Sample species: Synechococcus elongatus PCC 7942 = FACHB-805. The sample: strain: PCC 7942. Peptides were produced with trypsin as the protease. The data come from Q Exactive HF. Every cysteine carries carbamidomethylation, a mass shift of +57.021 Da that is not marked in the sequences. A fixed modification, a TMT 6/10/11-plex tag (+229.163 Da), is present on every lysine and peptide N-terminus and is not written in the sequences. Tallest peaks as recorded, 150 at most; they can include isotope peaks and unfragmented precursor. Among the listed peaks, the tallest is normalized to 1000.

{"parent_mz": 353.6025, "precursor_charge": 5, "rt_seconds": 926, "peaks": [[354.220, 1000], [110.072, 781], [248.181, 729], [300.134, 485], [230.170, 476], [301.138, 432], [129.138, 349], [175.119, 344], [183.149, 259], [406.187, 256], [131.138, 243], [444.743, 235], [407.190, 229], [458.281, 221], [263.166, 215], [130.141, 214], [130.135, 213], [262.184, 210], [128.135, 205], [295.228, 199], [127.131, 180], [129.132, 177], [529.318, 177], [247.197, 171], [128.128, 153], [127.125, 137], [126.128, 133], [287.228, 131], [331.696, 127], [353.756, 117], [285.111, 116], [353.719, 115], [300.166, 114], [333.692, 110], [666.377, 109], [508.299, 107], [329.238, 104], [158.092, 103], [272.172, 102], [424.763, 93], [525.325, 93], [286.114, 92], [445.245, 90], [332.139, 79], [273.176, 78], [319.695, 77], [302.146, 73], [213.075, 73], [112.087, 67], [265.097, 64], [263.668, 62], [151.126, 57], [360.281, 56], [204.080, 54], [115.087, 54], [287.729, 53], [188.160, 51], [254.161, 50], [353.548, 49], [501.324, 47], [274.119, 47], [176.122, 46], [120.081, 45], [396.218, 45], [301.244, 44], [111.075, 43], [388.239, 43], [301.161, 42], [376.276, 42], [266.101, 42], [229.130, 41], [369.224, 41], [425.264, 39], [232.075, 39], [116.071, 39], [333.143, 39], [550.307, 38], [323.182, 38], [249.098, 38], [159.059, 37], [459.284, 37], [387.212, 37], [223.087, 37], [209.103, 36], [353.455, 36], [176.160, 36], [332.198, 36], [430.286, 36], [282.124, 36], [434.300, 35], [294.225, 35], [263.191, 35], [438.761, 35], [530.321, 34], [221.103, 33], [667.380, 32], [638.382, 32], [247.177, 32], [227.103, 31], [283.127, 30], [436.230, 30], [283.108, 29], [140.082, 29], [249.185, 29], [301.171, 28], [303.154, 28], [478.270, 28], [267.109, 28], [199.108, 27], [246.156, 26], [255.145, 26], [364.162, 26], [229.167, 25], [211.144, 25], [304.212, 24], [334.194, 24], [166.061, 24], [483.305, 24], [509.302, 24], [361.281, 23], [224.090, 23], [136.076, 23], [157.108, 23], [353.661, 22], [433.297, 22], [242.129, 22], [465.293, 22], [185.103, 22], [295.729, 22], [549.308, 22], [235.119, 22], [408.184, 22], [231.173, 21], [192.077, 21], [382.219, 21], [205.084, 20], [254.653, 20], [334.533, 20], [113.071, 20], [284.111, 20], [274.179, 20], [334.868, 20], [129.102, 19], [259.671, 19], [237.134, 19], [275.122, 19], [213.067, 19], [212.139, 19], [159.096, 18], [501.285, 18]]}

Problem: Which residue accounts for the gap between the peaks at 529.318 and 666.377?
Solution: A gap of 137.059 fits histidine (H), residue mass 137.059.

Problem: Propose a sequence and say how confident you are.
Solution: VEAHPIPEHPRPR
Confidence: firm

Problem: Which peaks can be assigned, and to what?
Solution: {"110.072": "imm H", "111.075": "imm H 13C", "112.087": "imm R-17", "126.128": "reporter ion", "127.125": "reporter ion", "127.131": "reporter ion", "128.128": "reporter ion", "128.135": "reporter ion", "129.132": "reporter ion", "129.138": "reporter ion", "130.135": "reporter ion", "130.141": "reporter ion", "131.138": "reporter ion", "157.108": "y1-18", "158.092": "y1-17", "159.096": "y1-17 13C", "175.119": "y1", "176.122": "y1 13C", "230.170": "cleaved tag", "231.173": "cleaved tag 13C", "254.161": "y2-18", "254.653": "y4-17^2", "255.145": "y2-17", "263.166": "y4^2", "263.668": "y4^2 13C", "272.172": "y2", "301.244": "a1", "323.182": "y5-17^2", "329.238": "b1", "331.696": "y5^2", "332.198": "y5^2 13C", "333.692": "b4^2", "334.194": "b4^2 13C", "364.162": "internal PEH", "382.219": "b5^2", "387.212": "y6-18^2", "396.218": "y6^2", "430.286": "a2", "436.230": "y7-17^2", "438.761": "b6^2", "444.743": "y7^2", "445.245": "y7^2 13C", "458.281": "b2", "459.284": "b2 13C", "501.285": "y8^2", "501.324": "a3", "508.299": "y4-17", "509.302": "y4-17 13C", "525.325": "y4", "529.318": "b3", "530.321": "b3 13C", "638.382": "a4", "666.377": "b4", "667.380": "b4 13C"}